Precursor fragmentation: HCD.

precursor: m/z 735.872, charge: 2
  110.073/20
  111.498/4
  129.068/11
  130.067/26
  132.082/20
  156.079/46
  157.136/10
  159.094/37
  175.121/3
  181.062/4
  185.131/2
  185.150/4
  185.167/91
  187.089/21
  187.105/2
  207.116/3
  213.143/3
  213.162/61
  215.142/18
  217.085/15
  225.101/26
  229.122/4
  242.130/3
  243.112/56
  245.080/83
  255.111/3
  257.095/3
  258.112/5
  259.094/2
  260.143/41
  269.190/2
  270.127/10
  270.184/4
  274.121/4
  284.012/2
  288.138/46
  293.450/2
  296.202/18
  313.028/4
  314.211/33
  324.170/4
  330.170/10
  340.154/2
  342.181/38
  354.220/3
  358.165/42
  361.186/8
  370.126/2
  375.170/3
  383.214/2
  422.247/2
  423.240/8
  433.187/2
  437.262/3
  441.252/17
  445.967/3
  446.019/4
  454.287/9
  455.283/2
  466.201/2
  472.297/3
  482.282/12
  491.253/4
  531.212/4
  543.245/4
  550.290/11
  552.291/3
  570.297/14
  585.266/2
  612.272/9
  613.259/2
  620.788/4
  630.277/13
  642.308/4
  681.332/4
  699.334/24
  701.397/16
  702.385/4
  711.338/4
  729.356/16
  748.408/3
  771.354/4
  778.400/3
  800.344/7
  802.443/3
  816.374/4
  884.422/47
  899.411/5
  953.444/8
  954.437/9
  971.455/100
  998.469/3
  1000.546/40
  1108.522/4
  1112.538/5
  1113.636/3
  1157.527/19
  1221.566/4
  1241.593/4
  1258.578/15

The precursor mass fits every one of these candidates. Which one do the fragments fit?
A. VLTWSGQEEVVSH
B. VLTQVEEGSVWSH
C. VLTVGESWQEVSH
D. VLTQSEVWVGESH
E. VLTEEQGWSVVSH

Answer: A

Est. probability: 99%
Ions assigned: immonium H 110.073; y1 156.079; immonium W 159.094; a2 185.167; b2 213.162; internal LT 215.142; y2-H2O 225.101; internal EV 229.122; y2 243.112; internal QE 258.112; internal EE 259.094; internal TW-CO 260.143; internal TW-H2O 270.127; internal WS 274.121; internal TW 288.138; b3-H2O 296.202; b3 314.211; y3-H2O 324.170; internal EEV-H2O 340.154; y3 342.181; internal EEV 358.165; internal TWS 375.170; y4-H2O 423.240; y4 441.252; b4-H2O 482.282; y5 570.297; y11-H2O++ 620.788; y6-H2O 681.332; y6 699.334; y8 884.422; y9-H2O 953.444; y9-NH3 954.437; y9 971.455; b10-NH3 1112.538; y10 1157.527; y11 1258.578